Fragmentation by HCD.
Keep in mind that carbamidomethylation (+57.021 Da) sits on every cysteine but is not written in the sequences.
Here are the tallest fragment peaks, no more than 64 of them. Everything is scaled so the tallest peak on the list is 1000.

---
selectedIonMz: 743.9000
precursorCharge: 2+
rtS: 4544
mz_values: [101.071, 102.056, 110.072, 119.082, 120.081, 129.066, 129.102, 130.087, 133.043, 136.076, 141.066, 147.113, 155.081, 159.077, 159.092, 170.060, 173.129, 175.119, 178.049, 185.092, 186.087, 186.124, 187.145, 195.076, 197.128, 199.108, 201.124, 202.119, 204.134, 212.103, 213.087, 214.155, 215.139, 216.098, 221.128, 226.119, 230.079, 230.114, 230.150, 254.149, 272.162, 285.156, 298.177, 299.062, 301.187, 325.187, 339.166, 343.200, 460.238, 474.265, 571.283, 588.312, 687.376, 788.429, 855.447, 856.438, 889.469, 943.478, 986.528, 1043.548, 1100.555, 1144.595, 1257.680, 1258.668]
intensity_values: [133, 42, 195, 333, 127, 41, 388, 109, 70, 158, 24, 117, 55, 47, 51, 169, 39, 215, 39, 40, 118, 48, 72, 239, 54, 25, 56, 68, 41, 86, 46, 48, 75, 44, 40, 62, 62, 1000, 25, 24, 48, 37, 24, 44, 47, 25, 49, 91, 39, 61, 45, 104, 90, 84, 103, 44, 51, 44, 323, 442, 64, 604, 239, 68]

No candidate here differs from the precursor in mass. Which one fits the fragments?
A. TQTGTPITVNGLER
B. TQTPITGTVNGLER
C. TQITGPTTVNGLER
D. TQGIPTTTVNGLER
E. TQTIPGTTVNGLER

Choice C (TQITGPTTVNGLER). Per candidate, the matched b and y ions number 7 for A, 7 for B, 12 for C, 8 for D and 9 for E.

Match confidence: 0.99
Peak identities: 101.071 -> Q immonium | 102.056 -> E immonium | 141.066 -> internal TG-H2O | 155.081 -> internal GP | 159.077 -> internal TG | 173.129 -> internal TV-CO | 175.119 -> y1 | 187.145 -> internal IT-CO | 197.128 -> internal IT-H2O | 199.108 -> internal PT | 201.124 -> internal TV | 202.119 -> a2 | 212.103 -> b2-H2O | 213.087 -> b2-NH3 | 215.139 -> internal IT | 230.114 -> b2 | 254.149 -> internal ITG-H2O | 272.162 -> internal ITG | 285.156 -> internal NGL | 325.187 -> b3-H2O | 343.200 -> b3 | 474.265 -> y4 | 571.283 -> y5-NH3 | 588.312 -> y5 | 687.376 -> y6 | 788.429 -> y7 | 889.469 -> y8 | 986.528 -> y9 | 1043.548 -> y10 | 1144.595 -> y11 | 1257.680 -> y12